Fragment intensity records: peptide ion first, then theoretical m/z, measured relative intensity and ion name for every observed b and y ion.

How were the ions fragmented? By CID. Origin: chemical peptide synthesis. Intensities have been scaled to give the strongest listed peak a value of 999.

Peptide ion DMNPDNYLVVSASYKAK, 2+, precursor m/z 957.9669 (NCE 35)
(346.24, 32) (y(3)+)
(361.12, 34) (b(3)+)
(427.24, 7) (y(8)++)
(458.17, 17) (b(4)+)
(476.78, 7) (y(9)++)
(509.31, 58) (y(4)+)
(533.32, 5) (y(10)++)
(573.20, 29) (b(5)+)
(596.34, 124) (y(5)+)
(614.85, 13) (y(11)++)
(667.38, 107) (y(6)+)
(687.24, 36) (b(6)+)
(729.39, 31) (y(13)++)
(754.41, 521) (y(7)+)
(777.91, 999) (y(14)++)
(834.93, 433) (y(15)++)
(849.40, 21) (b(15)++)
(850.30, 117) (b(7)+)
(853.48, 559) (y(8)+)
(884.91, 61) (b(16)++)
(900.45, 384) (y(16)++)
(952.55, 20) (y(9)+)
(963.39, 20) (b(8)+)
(1062.46, 79) (b(9)+)
(1065.63, 337) (y(10)+)
(1161.52, 96) (b(10)+)
(1228.69, 157) (y(11)+)
(1248.56, 25) (b(11)+)
(1319.59, 12) (b(12)+)
(1342.74, 195) (y(12)+)
(1406.63, 16) (b(13)+)
(1457.76, 35) (y(13)+)
(1554.82, 199) (y(14)+)
(1569.69, 1) (b(14)+)
(1668.86, 15) (y(15)+)
(1697.78, 1) (b(15)+)
(1768.82, 39) (b(16)+)

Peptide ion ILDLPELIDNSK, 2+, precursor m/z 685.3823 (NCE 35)
(227.18, 59) (b(2)+)
(234.14, 11) (y(2)+)
(342.20, 332) (b(3)+)
(345.20, 1) (y(6)++)
(348.19, 22) (y(3)+)
(455.29, 153) (b(4)+)
(458.24, 39) (y(8)++)
(463.21, 141) (y(4)+)
(514.78, 26) (y(9)++)
(552.34, 13) (b(5)+)
(572.30, 18) (y(10)++)
(576.30, 73) (y(5)+)
(628.84, 32) (y(11)++)
(681.38, 1) (b(6)+)
(689.38, 2) (y(6)+)
(794.47, 58) (b(7)+)
(818.43, 33) (y(7)+)
(907.55, 97) (b(8)+)
(915.48, 999) (y(8)+)
(1022.58, 19) (b(9)+)
(1028.56, 79) (y(9)+)
(1136.62, 18) (b(10)+)
(1143.59, 262) (y(10)+)
(1223.65, 11) (b(11)+)
(1256.67, 12) (y(11)+)

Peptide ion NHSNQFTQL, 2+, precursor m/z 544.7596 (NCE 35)
(227.10, 2) (b(4)++)
(252.11, 23) (b(2)+)
(260.16, 187) (y(2)+)
(291.12, 2) (b(5)++)
(339.14, 6) (b(3)+)
(361.21, 232) (y(3)+)
(364.66, 39) (b(6)++)
(415.18, 363) (b(7)++)
(453.18, 66) (b(4)+)
(479.21, 999) (b(8)++)
(487.74, 91) (y(8)++)
(508.28, 210) (y(4)+)
(581.24, 254) (b(5)+)
(636.34, 19) (y(5)+)
(728.31, 474) (b(6)+)
(750.38, 6) (y(6)+)
(829.36, 439) (b(7)+)
(837.41, 16) (y(7)+)
(957.42, 119) (b(8)+)
(974.47, 2) (y(8)+)

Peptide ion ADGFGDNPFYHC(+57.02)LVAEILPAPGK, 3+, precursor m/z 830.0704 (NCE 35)
(235.14, 1) (y(5)++)
(244.09, 6) (b(3)+)
(291.68, 4) (y(6)++)
(301.19, 363) (y(3)+)
(348.23, 2) (y(7)++)
(372.22, 27) (y(4)+)
(391.16, 30) (b(4)+)
(412.75, 6) (y(8)++)
(448.18, 11) (b(5)+)
(448.27, 11) (y(9)++)
(469.28, 707) (y(5)+)
(497.80, 17) (y(10)++)
(554.34, 1) (y(11)++)
(563.21, 41) (b(6)+)
(582.36, 441) (y(6)+)
(611.25, 7) (b(11)++)
(634.36, 12) (y(12)++)
(677.25, 57) (b(7)+)
(691.27, 25) (b(12)++)
(695.45, 406) (y(7)+)
(702.89, 114) (y(13)++)
(784.42, 89) (y(14)++)
(797.34, 848) (b(14)++)
(824.49, 43) (y(8)+)
(857.95, 31) (y(15)++)
(895.52, 999) (y(9)+)
(897.38, 677) (b(16)++)
(906.48, 438) (y(16)++)
(921.37, 18) (b(9)+)
(953.93, 754) (b(17)++)
(963.50, 263) (y(17)++)
(994.59, 341) (y(10)+)
(1021.01, 142) (y(18)++)
(1058.99, 64) (b(19)++)
(1084.44, 28) (b(10)+)
(1107.68, 26) (y(11)+)
(1123.06, 37) (y(20)++)
(1151.57, 160) (y(21)++)
(1221.50, 8) (b(11)+)
(1267.71, 13) (y(12)+)
(1381.53, 3) (b(12)+)
(1494.61, 27) (b(13)+)
(1567.83, 1) (y(14)+)
(1593.68, 24) (b(14)+)
(1664.72, 9) (b(15)+)
(1793.76, 2) (b(16)+)
(1811.95, 1) (y(16)+)
(1906.84, 4) (b(17)+)

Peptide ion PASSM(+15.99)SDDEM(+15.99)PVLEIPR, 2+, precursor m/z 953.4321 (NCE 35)
(272.17, 75) (y(2)+)
(343.16, 11) (b(4)+)
(385.26, 304) (y(3)+)
(490.20, 29) (b(5)+)
(514.30, 287) (y(4)+)
(550.29, 2) (y(9)++)
(577.23, 20) (b(6)+)
(627.38, 444) (y(5)+)
(692.26, 188) (b(7)+)
(726.45, 45) (y(6)+)
(782.36, 8) (y(13)++)
(807.28, 265) (b(8)+)
(823.50, 999) (y(7)+)
(825.87, 20) (y(14)++)
(869.39, 51) (y(15)++)
(904.91, 31) (y(16)++)
(936.33, 131) (b(9)+)
(970.54, 176) (y(8)+)
(1083.36, 199) (b(10)+)
(1099.58, 270) (y(9)+)
(1180.41, 8) (b(11)+)
(1214.61, 230) (y(10)+)
(1279.48, 180) (b(12)+)
(1329.64, 123) (y(11)+)
(1392.57, 125) (b(13)+)
(1416.67, 165) (y(12)+)
(1521.61, 195) (b(14)+)
(1563.70, 37) (y(13)+)
(1634.69, 221) (b(15)+)
(1650.73, 28) (y(14)+)
(1731.75, 6) (b(16)+)
(1737.77, 17) (y(15)+)
(1808.80, 3) (y(16)+)

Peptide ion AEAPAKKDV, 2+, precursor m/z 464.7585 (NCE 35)
(201.09, 283) (b(2)+)
(233.11, 24) (y(2)+)
(272.12, 144) (b(3)+)
(329.20, 92) (y(6)++)
(348.71, 7) (b(7)++)
(361.21, 60) (y(3)+)
(364.72, 999) (y(7)++)
(369.18, 7) (b(4)+)
(406.22, 261) (b(8)++)
(429.24, 32) (y(8)++)
(440.21, 21) (b(5)+)
(489.30, 13) (y(4)+)
(560.34, 22) (y(5)+)
(568.31, 9) (b(6)+)
(657.39, 425) (y(6)+)
(696.40, 40) (b(7)+)
(728.43, 223) (y(7)+)
(857.47, 4) (y(8)+)

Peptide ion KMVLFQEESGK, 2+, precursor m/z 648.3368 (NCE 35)
(204.13, 32) (y(2)+)
(260.14, 77) (b(2)+)
(291.17, 199) (y(3)+)
(310.19, 2) (b(5)++)
(339.16, 1) (y(6)++)
(359.21, 126) (b(3)+)
(374.21, 7) (b(6)++)
(412.69, 3) (y(7)++)
(420.21, 126) (y(4)+)
(438.74, 6) (b(7)++)
(469.23, 10) (y(8)++)
(472.30, 291) (b(4)+)
(503.26, 5) (b(8)++)
(546.77, 3) (b(9)++)
(549.25, 169) (y(5)+)
(575.28, 20) (b(10)++)
(584.29, 44) (y(10)++)
(619.36, 219) (b(5)+)
(677.31, 238) (y(6)+)
(747.42, 73) (b(6)+)
(824.38, 937) (y(7)+)
(876.46, 131) (b(7)+)
(937.46, 888) (y(8)+)
(1005.51, 232) (b(8)+)
(1036.53, 999) (y(9)+)
(1092.54, 85) (b(9)+)
(1149.56, 73) (b(10)+)
(1167.57, 952) (y(10)+)

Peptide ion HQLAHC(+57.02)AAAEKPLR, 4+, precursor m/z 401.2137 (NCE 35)
(175.12, 59) (y(1)+)
(193.13, 158) (y(3)++)
(196.44, 4) (b(5)+++)
(214.80, 5) (y(5)+++)
(225.63, 2) (b(4)++)
(238.48, 1) (y(6)+++)
(257.18, 31) (y(4)++)
(266.12, 56) (b(2)+)
(273.46, 3) (b(7)+++)
(285.84, 3) (y(8)+++)
(288.20, 68) (y(2)+)
(294.16, 156) (b(5)++)
(321.70, 6) (y(5)++)
(339.18, 59) (y(9)+++)
(357.22, 27) (y(6)++)
(374.17, 120) (b(6)++)
(379.21, 48) (b(3)+)
(385.26, 999) (y(3)+)
(392.74, 307) (y(7)++)
(406.53, 1) (b(11)+++)
(408.55, 12) (y(11)+++)
(409.69, 95) (b(7)++)
(428.26, 139) (y(8)++)
(438.88, 11) (b(12)+++)
(445.21, 411) (b(8)++)
(446.24, 112) (y(12)+++)
(450.25, 152) (b(4)+)
(476.58, 38) (b(13)+++)
(480.73, 391) (b(9)++)
(488.93, 81) (y(13)+++)
(508.27, 332) (y(9)++)
(513.35, 52) (y(4)+)
(545.25, 430) (b(10)++)
(576.80, 89) (y(10)++)
(587.30, 50) (b(5)+)
(609.30, 16) (b(11)++)
(612.32, 25) (y(11)++)
(642.39, 16) (y(5)+)
(657.82, 1) (b(12)++)
(668.86, 3) (y(12)++)
(713.43, 18) (y(6)+)
(714.36, 5) (b(13)++)
(747.34, 4) (b(6)+)
(784.47, 14) (y(7)+)
(818.37, 11) (b(7)+)
(855.50, 4) (y(8)+)
(889.41, 10) (b(8)+)
(960.45, 12) (b(9)+)
(1015.54, 2) (y(9)+)
(1089.49, 9) (b(10)+)